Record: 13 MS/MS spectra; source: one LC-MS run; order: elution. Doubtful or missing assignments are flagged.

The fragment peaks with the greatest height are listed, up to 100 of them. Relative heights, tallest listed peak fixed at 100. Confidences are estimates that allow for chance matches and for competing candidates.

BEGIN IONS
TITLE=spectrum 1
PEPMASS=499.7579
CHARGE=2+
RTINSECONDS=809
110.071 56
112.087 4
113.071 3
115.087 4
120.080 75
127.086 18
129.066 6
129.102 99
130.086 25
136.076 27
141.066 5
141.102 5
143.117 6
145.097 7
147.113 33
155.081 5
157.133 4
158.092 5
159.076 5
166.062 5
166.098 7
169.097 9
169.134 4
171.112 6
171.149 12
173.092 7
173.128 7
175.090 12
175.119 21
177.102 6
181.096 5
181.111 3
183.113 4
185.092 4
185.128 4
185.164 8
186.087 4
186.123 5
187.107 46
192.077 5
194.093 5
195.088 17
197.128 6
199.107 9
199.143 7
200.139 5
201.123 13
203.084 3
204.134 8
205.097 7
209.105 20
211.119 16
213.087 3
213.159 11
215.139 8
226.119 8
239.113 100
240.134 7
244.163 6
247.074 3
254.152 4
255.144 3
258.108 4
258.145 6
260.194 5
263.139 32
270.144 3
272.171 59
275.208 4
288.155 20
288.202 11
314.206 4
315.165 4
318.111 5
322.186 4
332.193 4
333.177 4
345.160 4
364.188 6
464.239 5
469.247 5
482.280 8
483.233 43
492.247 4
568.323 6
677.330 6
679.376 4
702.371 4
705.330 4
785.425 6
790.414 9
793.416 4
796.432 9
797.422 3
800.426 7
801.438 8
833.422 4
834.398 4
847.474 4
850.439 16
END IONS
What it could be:
  AHLC[Carbamidomethyl]AIEGK [confident]
Precursor error: -0.3 ppm
Specificity: one end was not made by the enzyme
Annotation:
mz,ion
110.071,H immonium
129.102,y1-H2O+
130.086,y1-NH3+
147.113,y1+
181.111,a2+
186.123,y2-H2O+
187.107,y2-NH3+
204.134,y2+
209.105,b2+
315.165,y3-H2O+
322.186,b3+
333.177,y3+
464.239,y8++
677.330,y6+
790.414,y7+
834.398,b8-H2O+

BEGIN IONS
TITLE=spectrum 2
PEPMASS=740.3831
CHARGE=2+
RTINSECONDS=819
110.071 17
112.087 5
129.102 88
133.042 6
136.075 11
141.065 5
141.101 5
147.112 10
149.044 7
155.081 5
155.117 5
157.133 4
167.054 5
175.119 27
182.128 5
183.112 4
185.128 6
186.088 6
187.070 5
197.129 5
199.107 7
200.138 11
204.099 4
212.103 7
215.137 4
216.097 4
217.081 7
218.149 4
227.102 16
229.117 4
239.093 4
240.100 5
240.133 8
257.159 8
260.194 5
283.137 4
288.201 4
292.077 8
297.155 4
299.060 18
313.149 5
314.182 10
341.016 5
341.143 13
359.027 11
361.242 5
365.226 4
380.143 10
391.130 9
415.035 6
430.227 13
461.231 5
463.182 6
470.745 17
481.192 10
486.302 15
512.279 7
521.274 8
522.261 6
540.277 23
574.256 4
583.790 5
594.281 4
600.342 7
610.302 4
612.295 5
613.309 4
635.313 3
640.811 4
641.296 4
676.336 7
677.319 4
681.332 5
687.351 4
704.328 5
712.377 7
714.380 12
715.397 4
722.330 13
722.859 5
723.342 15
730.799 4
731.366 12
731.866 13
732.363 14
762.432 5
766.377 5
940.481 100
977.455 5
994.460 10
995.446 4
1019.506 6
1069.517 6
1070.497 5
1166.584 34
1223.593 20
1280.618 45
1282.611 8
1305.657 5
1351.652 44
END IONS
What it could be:
  KAGGPEPENNPTLR [confident]
Precursor error: +2.6 ppm
Specificity: one end was not made by the enzyme
Annotation:
mz,ion
112.087,R-NH3 immonium
155.081,internal GP
175.119,y1+
182.128,b2-H2O+
183.112,b2-NH3+
186.088,internal AGG
197.129,internal TL-H2O
199.107,internal PT
200.138,b2+
212.103,internal NP
215.137,internal TL
227.102,internal PE
240.133,b3-NH3+
257.159,b3+
283.137,internal AGGP
288.201,y2+
297.155,b4-NH3+
313.149,internal NPT
314.182,b4+
341.143,internal PEN
470.745,y8++
486.302,y4+
512.279,a6+
522.261,b6-H2O+
540.277,b6+
583.790,y10++
600.342,y5+
612.295,y11++
640.811,y12++
676.336,y13++
714.380,y6+
731.366,precursor-H2O++
731.866,precursor-NH3++
732.363,precursor-NH3++ iso1
766.377,b8+
940.481,y8+
994.460,b10+
1069.517,y9+
1166.584,y10+
1223.593,y11+
1280.618,y12+
1305.657,b13+
1351.652,y13+

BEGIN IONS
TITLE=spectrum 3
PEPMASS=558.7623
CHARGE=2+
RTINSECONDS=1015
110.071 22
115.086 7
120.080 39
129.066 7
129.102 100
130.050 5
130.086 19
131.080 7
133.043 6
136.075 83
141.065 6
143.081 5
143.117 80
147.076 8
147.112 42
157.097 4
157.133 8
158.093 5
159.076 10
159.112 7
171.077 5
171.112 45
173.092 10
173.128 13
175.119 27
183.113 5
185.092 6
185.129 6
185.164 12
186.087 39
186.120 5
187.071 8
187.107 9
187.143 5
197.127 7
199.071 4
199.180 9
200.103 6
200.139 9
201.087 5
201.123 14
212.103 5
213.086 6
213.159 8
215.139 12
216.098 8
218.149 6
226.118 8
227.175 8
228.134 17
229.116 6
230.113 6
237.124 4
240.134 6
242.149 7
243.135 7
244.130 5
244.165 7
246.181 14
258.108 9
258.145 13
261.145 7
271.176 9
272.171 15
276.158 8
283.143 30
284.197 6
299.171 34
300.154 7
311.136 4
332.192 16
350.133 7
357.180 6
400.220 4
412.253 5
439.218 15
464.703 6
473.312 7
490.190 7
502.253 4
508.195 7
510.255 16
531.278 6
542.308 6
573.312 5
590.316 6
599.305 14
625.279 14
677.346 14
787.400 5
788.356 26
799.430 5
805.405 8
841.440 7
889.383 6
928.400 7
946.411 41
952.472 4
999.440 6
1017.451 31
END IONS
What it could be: none found

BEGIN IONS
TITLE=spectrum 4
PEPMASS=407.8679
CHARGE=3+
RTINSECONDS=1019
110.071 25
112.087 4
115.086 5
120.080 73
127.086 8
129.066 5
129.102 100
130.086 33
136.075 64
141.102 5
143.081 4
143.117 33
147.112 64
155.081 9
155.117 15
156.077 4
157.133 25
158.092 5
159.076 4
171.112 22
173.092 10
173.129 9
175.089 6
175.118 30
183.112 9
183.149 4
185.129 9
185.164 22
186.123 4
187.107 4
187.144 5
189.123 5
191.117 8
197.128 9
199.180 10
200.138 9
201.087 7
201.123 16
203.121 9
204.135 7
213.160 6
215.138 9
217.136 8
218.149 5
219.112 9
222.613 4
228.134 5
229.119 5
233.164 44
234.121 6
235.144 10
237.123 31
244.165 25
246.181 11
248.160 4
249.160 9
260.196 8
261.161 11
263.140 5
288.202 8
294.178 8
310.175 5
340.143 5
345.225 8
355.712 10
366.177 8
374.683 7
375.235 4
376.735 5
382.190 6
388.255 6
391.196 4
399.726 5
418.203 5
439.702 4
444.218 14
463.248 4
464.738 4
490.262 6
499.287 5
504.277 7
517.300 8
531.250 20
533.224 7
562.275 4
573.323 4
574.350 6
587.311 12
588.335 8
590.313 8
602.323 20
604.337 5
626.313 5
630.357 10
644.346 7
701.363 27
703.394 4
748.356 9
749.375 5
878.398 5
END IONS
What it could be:
  VMLDHYSQTK [fairly confident]
Precursor error: -3.3 ppm
Annotation:
mz,ion
110.071,H immonium
129.102,y1-H2O+
130.086,y1-NH3+
136.075,Y immonium
147.112,y1+
203.121,a2+
248.160,y2+
382.190,y6++
439.702,y7++
463.248,y4+
626.313,y5+
878.398,y7+

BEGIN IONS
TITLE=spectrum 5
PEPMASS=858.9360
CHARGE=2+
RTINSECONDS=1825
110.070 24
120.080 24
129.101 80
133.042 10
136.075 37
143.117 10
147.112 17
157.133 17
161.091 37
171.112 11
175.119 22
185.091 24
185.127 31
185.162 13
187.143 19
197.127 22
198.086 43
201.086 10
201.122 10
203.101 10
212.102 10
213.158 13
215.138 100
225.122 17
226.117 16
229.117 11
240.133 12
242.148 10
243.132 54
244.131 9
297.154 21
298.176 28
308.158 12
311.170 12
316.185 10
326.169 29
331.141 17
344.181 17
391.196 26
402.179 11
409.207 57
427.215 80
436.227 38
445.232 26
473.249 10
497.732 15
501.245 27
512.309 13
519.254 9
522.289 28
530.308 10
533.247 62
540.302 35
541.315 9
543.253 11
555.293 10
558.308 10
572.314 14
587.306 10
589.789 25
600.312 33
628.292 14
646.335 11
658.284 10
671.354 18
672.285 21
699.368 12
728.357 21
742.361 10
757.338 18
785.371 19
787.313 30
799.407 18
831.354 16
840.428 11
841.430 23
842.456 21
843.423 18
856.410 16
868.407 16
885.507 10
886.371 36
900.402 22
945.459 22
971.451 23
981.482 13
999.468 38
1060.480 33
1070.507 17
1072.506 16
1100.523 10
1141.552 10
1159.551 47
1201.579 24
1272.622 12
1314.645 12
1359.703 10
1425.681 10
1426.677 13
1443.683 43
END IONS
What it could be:
  ELTTIVDGGGNKEEIAA [confident]
Precursor error: -0.2 ppm
Specificity: one end was not made by the enzyme
Annotation:
mz,ion
161.091,y2+
215.138,a2+
225.122,b2-H2O+
243.132,b2+
316.185,a3+
326.169,b3-H2O+
344.181,b3+
427.215,b4-H2O+
445.232,b4+
540.302,b5-H2O+
558.308,b5+
945.459,y10+
1060.480,y11+
1141.552,y12-H2O+
1159.551,y12+
1272.622,y13+
1314.645,b13+
1425.681,b14-H2O+
1426.677,b14-NH3+
1443.683,b14+

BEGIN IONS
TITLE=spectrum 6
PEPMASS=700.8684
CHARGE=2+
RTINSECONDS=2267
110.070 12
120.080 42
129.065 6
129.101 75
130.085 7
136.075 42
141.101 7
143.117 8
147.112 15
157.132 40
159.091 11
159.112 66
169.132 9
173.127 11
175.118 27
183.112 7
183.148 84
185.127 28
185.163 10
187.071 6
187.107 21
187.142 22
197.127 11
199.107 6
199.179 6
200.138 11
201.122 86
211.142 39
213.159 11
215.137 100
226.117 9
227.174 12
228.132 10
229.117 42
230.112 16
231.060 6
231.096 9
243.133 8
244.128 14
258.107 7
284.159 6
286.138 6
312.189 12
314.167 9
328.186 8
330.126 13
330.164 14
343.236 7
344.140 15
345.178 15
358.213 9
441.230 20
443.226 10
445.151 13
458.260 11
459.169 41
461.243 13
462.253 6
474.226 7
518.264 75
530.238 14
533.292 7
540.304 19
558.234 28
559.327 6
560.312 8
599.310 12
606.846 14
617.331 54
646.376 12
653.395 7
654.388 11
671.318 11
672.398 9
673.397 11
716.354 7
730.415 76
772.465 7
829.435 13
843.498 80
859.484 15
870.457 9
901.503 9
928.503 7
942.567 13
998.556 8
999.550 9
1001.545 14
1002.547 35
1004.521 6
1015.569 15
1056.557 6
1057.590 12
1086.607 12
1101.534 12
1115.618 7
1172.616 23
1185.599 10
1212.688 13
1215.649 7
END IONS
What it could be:
  DIDDVILVGGQTR [confident]
Precursor error: -6.0 ppm
Specificity: one end was not made by the enzyme
Annotation:
mz,ion
175.118,y1+
201.122,a2+
229.117,b2+
328.186,internal DVI
330.126,internal DDV
344.140,b3+
459.169,b4+
461.243,y4+
518.264,y5+
530.238,a5+
558.234,b5+
617.331,y6+
671.318,b6+
730.415,y7+
843.498,y8+
942.567,y9+
1057.590,y10+
1172.616,y11+

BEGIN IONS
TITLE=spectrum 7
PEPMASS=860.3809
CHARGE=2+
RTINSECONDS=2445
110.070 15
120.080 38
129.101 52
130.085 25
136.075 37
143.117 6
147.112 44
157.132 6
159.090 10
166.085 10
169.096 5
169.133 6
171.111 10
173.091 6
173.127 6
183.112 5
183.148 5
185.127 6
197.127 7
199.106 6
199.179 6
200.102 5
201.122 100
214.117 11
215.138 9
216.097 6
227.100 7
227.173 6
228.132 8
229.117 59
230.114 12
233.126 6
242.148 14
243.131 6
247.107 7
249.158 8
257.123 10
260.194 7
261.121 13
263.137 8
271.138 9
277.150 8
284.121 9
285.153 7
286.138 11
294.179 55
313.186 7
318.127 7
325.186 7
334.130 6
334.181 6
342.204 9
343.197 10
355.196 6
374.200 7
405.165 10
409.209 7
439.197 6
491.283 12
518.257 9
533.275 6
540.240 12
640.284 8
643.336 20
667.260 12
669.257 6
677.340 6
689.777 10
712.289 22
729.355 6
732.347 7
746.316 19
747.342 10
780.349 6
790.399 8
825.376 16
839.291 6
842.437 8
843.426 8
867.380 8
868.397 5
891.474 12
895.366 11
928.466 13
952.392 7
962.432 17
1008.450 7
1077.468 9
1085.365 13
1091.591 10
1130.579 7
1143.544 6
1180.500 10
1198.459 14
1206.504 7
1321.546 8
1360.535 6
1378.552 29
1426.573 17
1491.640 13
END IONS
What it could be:
  DILGDEDHLGDMDFK [confident]
Precursor error: +0.9 ppm
Specificity: one end was not made by the enzyme
Annotation:
mz,ion
110.070,H immonium
120.080,F immonium
129.101,y1-H2O+
130.085,y1-NH3+
143.117,internal LG-CO
147.112,y1+
171.111,internal LG
199.179,internal IL-CO
201.122,a2+
227.173,internal IL
229.117,b2+
277.150,y2-NH3+
286.138,internal LGD
294.179,y2+
342.204,b3+
409.209,y3+
540.240,y4+
689.777,y12++
712.289,y6+
746.316,y13++
825.376,y7+
867.380,a8+
895.366,b8+
962.432,y8+
1008.450,b9+
1077.468,y9+
1180.500,b11+
1206.504,y10+
1321.546,y11+
1360.535,y12-H2O+
1378.552,y12+
1426.573,b13+
1491.640,y13+

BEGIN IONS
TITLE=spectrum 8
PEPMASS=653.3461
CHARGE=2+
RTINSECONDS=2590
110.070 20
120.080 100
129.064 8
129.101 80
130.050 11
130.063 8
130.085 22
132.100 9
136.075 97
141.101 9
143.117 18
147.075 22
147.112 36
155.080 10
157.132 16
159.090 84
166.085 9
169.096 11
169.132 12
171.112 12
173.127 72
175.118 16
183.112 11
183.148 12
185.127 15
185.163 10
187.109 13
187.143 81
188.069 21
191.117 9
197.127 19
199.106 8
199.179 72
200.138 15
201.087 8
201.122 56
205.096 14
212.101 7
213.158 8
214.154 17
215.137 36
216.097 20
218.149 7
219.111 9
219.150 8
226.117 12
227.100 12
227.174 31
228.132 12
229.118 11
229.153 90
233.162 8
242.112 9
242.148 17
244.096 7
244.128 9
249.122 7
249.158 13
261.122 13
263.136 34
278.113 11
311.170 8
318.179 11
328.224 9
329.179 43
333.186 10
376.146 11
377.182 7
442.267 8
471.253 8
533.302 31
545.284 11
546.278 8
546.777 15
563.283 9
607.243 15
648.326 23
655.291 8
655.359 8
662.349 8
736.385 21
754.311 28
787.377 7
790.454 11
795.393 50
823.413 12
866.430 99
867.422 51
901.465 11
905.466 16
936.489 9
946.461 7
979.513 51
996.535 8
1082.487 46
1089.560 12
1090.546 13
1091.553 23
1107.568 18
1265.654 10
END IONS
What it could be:
  TLWDKVMEGVK [confident]
Precursor error: -1.7 ppm
Specificity: one end was not made by the enzyme
Annotation:
mz,ion
129.101,y1-H2O+
130.085,y1-NH3+
147.112,y1+
159.090,W immonium
187.143,a2+
197.127,b2-H2O+
215.137,b2+
229.153,y2-NH3+
546.278,y9++
563.283,y5+
662.349,y6+
790.454,y7+
905.466,y8+
1091.553,y9+

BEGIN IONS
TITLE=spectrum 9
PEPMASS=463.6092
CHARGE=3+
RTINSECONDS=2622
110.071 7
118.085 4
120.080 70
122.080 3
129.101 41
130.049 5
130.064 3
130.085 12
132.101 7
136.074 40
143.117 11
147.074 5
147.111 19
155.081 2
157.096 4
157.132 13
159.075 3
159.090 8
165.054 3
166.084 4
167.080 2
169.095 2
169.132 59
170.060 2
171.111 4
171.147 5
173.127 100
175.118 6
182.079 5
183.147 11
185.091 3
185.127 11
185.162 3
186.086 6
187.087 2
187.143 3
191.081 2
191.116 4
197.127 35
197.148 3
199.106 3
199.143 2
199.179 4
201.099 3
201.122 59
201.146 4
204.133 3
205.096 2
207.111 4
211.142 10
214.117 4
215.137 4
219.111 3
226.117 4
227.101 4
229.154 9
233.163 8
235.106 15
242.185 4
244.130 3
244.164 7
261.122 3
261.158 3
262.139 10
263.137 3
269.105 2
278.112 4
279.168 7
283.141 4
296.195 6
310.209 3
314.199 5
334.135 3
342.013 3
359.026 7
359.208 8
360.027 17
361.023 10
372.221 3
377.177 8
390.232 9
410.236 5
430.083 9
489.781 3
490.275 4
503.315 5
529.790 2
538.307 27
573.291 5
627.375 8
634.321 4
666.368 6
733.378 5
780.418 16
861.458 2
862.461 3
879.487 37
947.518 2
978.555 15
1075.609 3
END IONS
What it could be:
  SLLPVVNYLKDK [confident]
Precursor error: -1.2 ppm
Specificity: one end was not made by the enzyme
Annotation:
mz,ion
129.101,y1-H2O+
130.085,y1-NH3+
136.074,Y immonium
147.111,y1+
173.127,a2+
201.122,b2+
244.130,y2-H2O+
262.139,y2+
296.195,b3-H2O+
310.209,internal LPV
359.208,y9+++
372.221,y3-H2O+
377.177,internal VNY
390.232,y3+
410.236,internal PVVN
489.781,y8++
503.315,y4+
529.790,y9-NH3++
538.307,y9++
780.418,y6+
862.461,y7-NH3+
879.487,y7+
978.555,y8+
1075.609,y9+

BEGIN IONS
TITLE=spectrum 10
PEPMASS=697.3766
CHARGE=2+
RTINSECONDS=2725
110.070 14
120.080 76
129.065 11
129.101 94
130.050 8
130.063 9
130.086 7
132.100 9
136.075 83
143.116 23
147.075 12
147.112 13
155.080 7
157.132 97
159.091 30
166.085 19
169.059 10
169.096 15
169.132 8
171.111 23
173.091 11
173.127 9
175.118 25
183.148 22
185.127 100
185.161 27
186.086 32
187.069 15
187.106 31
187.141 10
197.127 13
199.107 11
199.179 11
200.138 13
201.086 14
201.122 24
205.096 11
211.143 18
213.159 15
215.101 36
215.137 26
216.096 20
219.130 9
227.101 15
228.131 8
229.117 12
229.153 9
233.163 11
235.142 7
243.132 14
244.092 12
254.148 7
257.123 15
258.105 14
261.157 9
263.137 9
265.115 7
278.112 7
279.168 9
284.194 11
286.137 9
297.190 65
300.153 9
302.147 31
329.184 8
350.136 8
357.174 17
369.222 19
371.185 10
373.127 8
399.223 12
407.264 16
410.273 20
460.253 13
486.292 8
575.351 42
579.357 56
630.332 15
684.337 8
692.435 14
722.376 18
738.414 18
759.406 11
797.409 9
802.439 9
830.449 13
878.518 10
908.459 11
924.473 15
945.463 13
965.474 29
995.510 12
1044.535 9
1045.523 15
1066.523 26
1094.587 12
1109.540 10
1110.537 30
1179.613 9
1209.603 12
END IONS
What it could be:
  ALVDAGEYPAKLF [fairly confident]
Precursor error: +7.0 ppm
Specificity: one end was not made by the enzyme
Annotation:
mz,ion
120.080,F immonium
136.075,Y immonium
157.132,a2+
166.085,y1+
185.127,b2+
244.092,internal DAG
258.105,internal AGE
261.157,y2-H2O+
279.168,y2+
284.194,b3+
286.137,internal VDA
297.190,internal PAK
399.223,b4+
407.264,y3+
410.273,internal PAKL
460.253,internal YPAK
575.351,y5+
738.414,y6+
924.473,y8+
995.510,y9+
1110.537,y10+
1209.603,y11+

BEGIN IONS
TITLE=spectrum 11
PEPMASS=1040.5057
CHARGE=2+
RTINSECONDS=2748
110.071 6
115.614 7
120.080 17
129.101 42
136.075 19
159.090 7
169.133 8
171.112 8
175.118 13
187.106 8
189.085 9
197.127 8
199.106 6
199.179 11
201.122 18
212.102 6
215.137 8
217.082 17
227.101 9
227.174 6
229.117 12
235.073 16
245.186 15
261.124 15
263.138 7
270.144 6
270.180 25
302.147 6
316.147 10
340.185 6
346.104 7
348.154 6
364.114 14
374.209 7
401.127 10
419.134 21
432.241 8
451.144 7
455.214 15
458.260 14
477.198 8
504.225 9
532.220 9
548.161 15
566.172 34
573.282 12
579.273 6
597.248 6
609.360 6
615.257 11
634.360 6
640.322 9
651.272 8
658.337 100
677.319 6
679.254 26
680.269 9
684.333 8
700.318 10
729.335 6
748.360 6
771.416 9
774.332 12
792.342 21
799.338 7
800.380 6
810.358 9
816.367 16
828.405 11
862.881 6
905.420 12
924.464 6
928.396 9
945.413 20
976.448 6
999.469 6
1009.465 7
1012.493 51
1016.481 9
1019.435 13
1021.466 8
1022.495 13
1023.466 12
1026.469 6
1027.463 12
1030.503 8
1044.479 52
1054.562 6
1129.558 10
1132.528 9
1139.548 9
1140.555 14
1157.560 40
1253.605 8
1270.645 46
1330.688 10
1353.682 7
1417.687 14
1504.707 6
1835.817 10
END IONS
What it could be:
  SEKIDNEEVLIM[Oxidation]SESDIL [confident]
Precursor error: +1.9 ppm
Specificity: one end was not made by the enzyme
Annotation:
mz,ion
189.085,a2+
217.082,b2+
227.174,y2-H2O+
245.186,y2+
316.147,internal SDI
346.104,internal M[Oxidation]SE-H2O
364.114,internal M[Oxidation]SE
374.209,internal LIM[Oxidation]
451.144,internal M[Oxidation]SES
458.260,b4+
477.198,internal IM[Oxidation]SE
573.282,b5+
792.342,y7-H2O+
799.338,b7-NH3+
810.358,y7+
816.367,b7+
905.420,y8-H2O+
928.396,b8-NH3+
945.413,b8+
1016.481,a9+
1026.469,b9-H2O+
1027.463,b9-NH3+
1044.479,b9+
1139.548,b10-H2O+
1140.555,b10-NH3+
1157.560,b10+
1253.605,b11-NH3+
1270.645,b11+
1353.682,b12-CH4SO+
1417.687,b12+
1504.707,b13+
1835.817,b16+

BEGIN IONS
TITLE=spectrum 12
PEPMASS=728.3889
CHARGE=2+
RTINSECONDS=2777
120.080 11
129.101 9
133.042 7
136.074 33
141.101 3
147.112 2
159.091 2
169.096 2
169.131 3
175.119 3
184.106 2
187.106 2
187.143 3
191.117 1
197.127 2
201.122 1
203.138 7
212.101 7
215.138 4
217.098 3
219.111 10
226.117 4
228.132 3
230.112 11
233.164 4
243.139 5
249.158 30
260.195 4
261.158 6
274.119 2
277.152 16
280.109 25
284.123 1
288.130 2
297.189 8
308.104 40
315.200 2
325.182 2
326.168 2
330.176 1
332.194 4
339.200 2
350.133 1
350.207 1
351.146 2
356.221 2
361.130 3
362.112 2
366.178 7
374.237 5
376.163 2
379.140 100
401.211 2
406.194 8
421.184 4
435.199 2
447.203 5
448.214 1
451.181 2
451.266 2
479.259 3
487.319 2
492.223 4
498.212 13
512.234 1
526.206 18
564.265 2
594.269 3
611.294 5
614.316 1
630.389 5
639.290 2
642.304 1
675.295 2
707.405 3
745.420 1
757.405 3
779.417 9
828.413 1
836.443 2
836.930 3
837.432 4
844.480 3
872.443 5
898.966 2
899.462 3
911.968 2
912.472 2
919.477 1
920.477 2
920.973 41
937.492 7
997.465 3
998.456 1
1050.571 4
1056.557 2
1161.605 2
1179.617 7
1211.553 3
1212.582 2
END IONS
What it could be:
  YLELTEGYINKL [confident]
Precursor error: -1.7 ppm
Specificity: one end was not made by the enzyme
Annotation:
mz,ion
136.074,Y immonium
249.158,a2+
260.195,y2+
277.152,b2+
350.133,internal EGY
374.237,y3+
406.194,b3+
448.214,internal GYIN
451.181,internal TEGY
487.319,y4+
707.405,y6+
836.443,y7+
919.477,y8-H2O+
937.492,y8+
1050.571,y9+
1161.605,y10-H2O+
1179.617,y10+

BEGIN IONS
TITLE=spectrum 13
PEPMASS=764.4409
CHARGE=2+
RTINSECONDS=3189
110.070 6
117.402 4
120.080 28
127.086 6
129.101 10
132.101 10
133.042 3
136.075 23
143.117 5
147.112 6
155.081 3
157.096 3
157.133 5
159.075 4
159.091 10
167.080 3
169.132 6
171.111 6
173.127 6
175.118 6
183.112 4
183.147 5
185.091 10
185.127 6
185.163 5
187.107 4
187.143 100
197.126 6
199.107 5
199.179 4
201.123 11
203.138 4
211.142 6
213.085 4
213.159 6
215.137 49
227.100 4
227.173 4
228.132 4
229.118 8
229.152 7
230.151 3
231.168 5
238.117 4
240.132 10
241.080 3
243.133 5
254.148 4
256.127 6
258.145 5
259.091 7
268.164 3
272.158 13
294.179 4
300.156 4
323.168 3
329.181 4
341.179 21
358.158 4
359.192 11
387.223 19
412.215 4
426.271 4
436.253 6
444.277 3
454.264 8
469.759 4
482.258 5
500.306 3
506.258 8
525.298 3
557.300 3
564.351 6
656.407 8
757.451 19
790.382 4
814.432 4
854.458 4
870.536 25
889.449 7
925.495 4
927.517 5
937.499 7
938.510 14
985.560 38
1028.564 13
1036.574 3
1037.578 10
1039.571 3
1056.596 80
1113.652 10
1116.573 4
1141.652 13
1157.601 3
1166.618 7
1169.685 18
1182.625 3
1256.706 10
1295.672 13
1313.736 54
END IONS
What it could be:
  TLGSIADLTRLPSAL [confident]
Precursor error: +0.3 ppm
Specificity: one end was not made by the enzyme
Annotation:
mz,ion
132.101,y1+
143.117,internal LG-CO
157.096,internal PS-CO
159.075,internal SA
167.080,internal PS-H2O
171.111,internal LG
173.127,internal SI-CO
183.112,internal SI-H2O
183.147,internal LP-CO
185.091,internal PS
185.127,y2-H2O+
187.143,a2+
197.126,b2-H2O+
201.123,internal SI
203.138,y2+
211.142,internal LP
215.137,b2+
229.118,internal DL
238.117,internal PSA-H2O
240.132,internal LGS-H2O
254.148,b3-H2O+
256.127,internal PSA
258.145,internal LGS
272.158,b3+
300.156,internal IAD
329.181,internal GSIA
341.179,b4-H2O+
359.192,b4+
387.223,y4+
454.264,b5-H2O+
500.306,y5+
525.298,b6-H2O+
656.407,y6+
757.451,y7+
854.458,b9-H2O+
870.536,y8+
985.560,y9+
1028.564,b10+
1039.571,y10-NH3+
1056.596,y10+
1113.652,a11+
1141.652,b11+
1169.685,y11+
1256.706,y12+
1313.736,y13+

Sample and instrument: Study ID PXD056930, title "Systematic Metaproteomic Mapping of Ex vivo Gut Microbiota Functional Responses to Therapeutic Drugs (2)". Sample conditions: organism: human gut metagenome; material: feces (ex vivo cultured gut microbiota). Peptides were generated by digestion with trypsin. The fragmentation method was HCD, and the measurements were made on Orbitrap Exploris 480.